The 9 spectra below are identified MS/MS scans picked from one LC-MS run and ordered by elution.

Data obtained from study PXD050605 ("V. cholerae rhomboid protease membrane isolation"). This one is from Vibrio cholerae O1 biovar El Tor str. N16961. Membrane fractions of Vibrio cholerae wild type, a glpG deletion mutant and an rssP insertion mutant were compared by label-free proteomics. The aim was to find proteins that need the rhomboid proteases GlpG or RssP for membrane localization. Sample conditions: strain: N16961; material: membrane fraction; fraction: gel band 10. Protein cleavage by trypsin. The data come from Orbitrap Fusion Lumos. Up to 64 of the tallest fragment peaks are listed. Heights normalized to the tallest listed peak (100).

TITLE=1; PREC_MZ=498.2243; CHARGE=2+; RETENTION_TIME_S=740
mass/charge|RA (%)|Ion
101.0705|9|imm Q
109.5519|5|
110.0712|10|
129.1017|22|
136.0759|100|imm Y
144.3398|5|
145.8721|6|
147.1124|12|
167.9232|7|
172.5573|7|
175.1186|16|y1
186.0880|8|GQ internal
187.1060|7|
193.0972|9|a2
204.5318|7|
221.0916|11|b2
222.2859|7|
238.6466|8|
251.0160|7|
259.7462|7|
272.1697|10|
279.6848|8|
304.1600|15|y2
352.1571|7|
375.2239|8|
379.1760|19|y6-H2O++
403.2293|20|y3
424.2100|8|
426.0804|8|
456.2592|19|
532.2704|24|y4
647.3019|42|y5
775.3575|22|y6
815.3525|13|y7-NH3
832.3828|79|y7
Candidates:
- YGQDEVER (secure)
Protein's organism: Vibrio cholerae; Order not shown by the fragments: none

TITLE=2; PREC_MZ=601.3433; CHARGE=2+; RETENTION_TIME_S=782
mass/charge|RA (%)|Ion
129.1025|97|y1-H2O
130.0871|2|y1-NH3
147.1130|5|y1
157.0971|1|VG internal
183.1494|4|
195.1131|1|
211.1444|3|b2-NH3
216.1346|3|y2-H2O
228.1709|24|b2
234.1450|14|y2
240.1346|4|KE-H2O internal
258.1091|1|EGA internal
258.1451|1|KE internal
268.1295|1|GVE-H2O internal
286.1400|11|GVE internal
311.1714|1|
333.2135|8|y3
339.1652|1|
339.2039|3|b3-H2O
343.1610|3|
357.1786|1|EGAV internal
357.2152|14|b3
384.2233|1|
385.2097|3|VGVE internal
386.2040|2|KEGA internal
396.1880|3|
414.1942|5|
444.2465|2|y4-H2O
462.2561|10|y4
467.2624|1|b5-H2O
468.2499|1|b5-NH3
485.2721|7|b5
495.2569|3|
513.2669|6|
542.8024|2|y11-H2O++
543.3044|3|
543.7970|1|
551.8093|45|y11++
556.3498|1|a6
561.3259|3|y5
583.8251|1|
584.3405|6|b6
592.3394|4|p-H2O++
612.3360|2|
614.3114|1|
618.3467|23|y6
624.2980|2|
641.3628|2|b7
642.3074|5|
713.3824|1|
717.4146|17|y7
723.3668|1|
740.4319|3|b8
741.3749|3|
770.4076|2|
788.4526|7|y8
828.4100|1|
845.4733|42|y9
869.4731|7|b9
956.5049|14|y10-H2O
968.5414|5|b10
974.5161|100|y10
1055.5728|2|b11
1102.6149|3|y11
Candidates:
- VKEGAVGVEVSK (secure)
Protein's organism: Vibrio cholerae; Order not shown by the fragments: none

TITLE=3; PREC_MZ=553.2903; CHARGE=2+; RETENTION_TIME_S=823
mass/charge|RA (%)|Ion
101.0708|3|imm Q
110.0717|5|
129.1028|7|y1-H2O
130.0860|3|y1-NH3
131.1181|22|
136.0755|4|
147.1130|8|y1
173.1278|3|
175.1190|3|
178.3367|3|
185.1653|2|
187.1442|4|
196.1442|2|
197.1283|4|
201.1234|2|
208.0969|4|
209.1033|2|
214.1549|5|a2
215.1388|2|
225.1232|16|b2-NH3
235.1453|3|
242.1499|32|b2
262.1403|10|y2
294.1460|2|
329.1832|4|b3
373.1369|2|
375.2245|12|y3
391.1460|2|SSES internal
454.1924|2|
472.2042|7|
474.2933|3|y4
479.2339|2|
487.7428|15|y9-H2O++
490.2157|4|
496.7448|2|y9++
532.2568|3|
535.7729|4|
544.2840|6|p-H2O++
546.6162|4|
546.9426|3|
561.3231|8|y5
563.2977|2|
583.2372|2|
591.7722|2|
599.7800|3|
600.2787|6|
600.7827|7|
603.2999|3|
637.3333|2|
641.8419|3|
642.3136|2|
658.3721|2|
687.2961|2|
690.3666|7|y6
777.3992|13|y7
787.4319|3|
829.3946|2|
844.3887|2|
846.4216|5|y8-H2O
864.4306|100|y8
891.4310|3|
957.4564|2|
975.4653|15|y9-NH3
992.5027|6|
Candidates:
- LQSSESVIDK (secure)
Protein's organism: Vibrio cholerae; Order not shown by the fragments: none

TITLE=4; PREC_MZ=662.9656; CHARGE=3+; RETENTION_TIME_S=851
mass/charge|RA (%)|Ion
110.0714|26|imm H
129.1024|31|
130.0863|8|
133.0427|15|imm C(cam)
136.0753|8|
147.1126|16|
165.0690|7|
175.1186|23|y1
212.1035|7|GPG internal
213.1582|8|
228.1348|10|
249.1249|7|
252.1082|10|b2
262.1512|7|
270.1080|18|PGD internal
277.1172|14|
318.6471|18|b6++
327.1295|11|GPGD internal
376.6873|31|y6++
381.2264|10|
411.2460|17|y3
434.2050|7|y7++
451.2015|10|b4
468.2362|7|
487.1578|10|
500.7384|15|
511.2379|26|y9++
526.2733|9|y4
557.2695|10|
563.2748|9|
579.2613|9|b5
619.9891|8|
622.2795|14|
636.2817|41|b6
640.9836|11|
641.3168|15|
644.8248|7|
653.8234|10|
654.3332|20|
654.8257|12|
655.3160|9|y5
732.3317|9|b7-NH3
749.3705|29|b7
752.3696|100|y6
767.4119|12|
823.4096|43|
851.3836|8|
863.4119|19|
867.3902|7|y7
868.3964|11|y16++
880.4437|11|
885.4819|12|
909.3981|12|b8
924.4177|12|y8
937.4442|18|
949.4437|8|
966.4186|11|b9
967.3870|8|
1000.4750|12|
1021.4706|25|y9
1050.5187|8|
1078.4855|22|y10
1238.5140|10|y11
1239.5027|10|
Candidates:
- HNAQQGLC[Carbamidomethyl]GPGDPEDHVR (secure)
Protein's organism: Vibrio cholerae; Order not shown by the fragments: H1-N2, A3-Q4, H16-V17

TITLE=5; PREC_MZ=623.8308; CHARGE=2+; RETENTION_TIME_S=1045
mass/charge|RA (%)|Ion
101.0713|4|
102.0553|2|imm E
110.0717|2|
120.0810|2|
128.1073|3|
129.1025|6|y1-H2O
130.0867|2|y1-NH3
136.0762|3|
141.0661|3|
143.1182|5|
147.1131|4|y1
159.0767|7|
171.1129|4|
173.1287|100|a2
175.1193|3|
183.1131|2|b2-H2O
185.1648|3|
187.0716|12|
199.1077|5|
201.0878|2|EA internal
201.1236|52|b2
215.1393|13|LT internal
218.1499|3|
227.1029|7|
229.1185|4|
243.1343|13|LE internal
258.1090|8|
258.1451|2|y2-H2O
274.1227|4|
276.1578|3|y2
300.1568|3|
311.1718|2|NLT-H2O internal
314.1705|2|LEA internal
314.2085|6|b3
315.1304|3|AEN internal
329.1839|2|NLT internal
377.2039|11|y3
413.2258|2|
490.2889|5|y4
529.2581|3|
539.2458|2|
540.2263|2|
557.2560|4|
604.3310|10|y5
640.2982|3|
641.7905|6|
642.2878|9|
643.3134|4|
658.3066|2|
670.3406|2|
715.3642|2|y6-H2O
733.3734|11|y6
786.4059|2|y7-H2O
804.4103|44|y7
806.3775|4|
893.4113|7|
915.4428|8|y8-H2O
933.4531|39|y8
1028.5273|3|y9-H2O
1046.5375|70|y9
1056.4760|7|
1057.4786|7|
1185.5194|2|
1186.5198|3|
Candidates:
- TVLEAENLTEK (secure)
Protein's organism: Vibrio cholerae; Order not shown by the fragments: T1-V2
Looks chimeric with: GEAVEVPEYSYTEHTR (3+), giving 175.12: y1, 187.07: b2, 258.11: b3, 413.23: y3, 643.31: y5, 806.38: y6, 893.41: y7, 1056.48: y8, 1185.52: y9

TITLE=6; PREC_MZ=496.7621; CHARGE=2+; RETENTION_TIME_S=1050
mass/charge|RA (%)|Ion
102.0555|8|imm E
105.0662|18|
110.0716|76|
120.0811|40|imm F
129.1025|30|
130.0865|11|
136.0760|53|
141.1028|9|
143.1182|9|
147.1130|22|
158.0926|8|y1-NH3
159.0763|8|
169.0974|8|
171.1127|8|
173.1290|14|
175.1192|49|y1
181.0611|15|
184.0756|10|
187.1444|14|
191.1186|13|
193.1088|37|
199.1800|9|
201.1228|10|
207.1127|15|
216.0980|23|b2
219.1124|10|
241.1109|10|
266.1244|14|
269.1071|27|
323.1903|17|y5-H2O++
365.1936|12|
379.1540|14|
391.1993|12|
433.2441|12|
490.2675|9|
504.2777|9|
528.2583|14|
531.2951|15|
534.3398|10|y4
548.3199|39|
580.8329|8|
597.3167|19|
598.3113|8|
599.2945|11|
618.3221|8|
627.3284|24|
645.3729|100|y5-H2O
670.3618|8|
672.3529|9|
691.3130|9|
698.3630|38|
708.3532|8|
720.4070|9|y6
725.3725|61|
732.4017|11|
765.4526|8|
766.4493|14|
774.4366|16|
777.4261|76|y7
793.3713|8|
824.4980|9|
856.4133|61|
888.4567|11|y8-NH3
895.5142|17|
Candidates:
- SQGGEFVLR (secure)
Protein's organism: Vibrio cholerae; Order not shown by the fragments: S1-Q2, G4-E5, F6-L8
Looks chimeric with: AGHVYVAM[Oxidation]PPLYR (3+), giving 266.12: b3, 365.19: b4, 528.26: b5, 548.32: y4, 627.33: b6, 698.36: b7

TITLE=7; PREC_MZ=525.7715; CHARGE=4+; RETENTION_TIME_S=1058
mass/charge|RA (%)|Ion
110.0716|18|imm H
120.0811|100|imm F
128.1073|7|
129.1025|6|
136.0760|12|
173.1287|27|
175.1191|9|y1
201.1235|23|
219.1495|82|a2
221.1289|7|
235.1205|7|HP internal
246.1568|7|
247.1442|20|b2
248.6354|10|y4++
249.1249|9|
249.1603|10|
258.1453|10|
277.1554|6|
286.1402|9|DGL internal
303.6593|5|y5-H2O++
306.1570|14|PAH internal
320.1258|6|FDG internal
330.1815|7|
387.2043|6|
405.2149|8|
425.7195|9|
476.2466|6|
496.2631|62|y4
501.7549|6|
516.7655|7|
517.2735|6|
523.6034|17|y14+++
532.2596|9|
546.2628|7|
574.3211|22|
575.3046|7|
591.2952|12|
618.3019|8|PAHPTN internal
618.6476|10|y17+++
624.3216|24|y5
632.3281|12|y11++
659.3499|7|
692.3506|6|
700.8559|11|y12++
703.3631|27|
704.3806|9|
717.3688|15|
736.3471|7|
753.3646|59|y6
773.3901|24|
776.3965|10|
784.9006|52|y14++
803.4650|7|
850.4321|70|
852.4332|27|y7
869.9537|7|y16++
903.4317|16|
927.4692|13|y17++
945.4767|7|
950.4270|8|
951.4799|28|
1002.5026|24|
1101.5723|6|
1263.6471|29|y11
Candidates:
- VFDGLPAHPTNVVEQPHSR (secure)
Protein's organism: Vibrio cholerae; Order not shown by the fragments: V1-F2, G4-L5, P6-A7, P9-V12, P16-S18

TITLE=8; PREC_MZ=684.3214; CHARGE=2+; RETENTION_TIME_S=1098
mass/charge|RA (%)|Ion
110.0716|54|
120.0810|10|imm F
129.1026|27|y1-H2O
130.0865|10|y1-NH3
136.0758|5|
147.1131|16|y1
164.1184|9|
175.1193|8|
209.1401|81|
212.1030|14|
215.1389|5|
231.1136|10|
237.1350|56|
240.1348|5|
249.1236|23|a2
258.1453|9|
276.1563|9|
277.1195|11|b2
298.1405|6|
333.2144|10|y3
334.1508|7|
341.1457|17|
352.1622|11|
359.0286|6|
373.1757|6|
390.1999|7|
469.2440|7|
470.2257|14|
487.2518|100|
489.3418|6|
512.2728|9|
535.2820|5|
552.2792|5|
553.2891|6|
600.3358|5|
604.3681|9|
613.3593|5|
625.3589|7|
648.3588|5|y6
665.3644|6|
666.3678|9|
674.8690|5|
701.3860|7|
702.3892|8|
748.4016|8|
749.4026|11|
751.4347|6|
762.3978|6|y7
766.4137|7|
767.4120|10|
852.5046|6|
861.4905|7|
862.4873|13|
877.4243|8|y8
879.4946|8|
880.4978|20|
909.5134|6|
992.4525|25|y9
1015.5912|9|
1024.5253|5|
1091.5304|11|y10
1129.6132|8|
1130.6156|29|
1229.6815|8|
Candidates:
- EFVDDNDSISVK (secure)
Protein's organism: Vibrio cholerae; Order not shown by the fragments: E1-F2, D7-I9, S10-V11
Looks chimeric with: HVDSLITIPNEK (2+), giving 237.14: b2, 276.16: y2, 352.16: b3, 390.20: y3, 487.25: y4, 552.28: b5, 600.34: y5, 665.36: b6, 701.39: y6, 766.41: b7, 879.49: b8, 1129.61: y10

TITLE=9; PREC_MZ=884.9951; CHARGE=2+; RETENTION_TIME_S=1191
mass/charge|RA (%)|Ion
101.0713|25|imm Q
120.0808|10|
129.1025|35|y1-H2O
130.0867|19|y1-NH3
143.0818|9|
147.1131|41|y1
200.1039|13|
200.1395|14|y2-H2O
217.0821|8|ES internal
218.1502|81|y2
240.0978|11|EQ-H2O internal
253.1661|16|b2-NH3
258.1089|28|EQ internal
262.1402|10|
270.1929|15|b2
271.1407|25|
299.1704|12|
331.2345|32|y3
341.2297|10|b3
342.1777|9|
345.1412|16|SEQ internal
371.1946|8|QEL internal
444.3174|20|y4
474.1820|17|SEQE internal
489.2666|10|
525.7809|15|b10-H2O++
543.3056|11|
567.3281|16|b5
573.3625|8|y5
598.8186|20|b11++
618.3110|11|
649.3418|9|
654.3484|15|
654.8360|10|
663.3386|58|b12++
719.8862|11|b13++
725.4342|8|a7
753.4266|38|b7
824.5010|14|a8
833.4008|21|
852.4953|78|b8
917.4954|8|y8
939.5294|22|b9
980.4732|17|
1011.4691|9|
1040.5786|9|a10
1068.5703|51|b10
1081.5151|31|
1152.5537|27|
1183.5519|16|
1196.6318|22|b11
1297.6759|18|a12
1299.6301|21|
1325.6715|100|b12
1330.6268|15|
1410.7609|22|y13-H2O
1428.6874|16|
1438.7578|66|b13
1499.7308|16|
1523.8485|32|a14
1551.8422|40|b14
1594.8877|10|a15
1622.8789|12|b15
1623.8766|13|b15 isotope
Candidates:
- LRAPESVVSEQELIAK (secure)
Protein's organism: Vibrio cholerae; Order not shown by the fragments: L1-R2, P4-E5, S6-V7